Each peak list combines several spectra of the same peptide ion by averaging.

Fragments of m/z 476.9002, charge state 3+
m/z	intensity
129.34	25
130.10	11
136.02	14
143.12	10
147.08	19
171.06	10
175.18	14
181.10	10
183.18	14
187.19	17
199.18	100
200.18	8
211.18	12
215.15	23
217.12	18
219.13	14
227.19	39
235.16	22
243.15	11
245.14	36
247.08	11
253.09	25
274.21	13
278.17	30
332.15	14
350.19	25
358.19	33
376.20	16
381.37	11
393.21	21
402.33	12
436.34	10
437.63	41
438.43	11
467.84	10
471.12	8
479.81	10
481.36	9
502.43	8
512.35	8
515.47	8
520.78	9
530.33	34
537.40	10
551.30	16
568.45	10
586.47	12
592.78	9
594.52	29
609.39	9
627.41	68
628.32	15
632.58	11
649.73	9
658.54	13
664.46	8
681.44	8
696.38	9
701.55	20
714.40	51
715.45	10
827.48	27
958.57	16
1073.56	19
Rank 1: LLEDMLSPHDMK [99%]
PTMs: none | Explained intensity: 43% | Cleavages seen: 11 of 11 | Order taken from the database: none
Marked peaks: y(1) = 147.08 | a(2) = 199.18 | b(2) = 227.19 | y(2) = 278.17 | y(3)-NH3 = 376.20 | y(3) = 393.21 | y(8)++ = 479.81 | y(4) = 530.33 | y(9)++ = 537.40 | y(5)-H2O = 609.39 | y(5) = 627.41 | y(5) isotope = 628.32 | y(11)++ = 658.54 | y(6)-H2O = 696.38 | y(6) = 714.40 | y(7) = 827.48 | y(8) = 958.57 | y(9) = 1073.56

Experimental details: The sample was taken from Zea mays. Fragmented by HCD. Expect fragment mass errors of up to 0.5 m/z.